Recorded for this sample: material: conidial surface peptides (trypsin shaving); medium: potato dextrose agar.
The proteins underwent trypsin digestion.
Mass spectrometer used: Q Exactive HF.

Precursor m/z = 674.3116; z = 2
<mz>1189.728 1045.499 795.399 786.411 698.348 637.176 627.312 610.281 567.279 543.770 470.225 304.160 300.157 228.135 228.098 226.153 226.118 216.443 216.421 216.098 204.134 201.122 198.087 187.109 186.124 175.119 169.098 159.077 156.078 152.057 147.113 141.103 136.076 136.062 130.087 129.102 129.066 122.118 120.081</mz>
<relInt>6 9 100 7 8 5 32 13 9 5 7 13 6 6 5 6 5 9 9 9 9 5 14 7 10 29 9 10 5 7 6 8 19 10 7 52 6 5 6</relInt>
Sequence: GSASSYPAPPEER, probability 99%
PTMs: none; Molecular formula: C57H86N16O22; Monoisotopic mass: 1346.6103 Da; Cleavages seen: 7 of 12; Protein match: Protein BOI2 (ALT_4527, A0AAN6BSH1); Position in protein: 327-339; Residues the ladder does not order: G1-A3, S5-Y6, P9-E11
Annotation:
- Imm-Y, 136.08
- internal-PA-CO, 141.10
- internal-SA, 159.08
- internal-PA, 169.10
- y1, 175.12
- b3-H2O, 198.09
- b3, 216.10
- y2, 304.16
- y5-NH3, 610.28
- y5, 627.31
- y6, 698.35
- y7, 795.40
- y9, 1045.50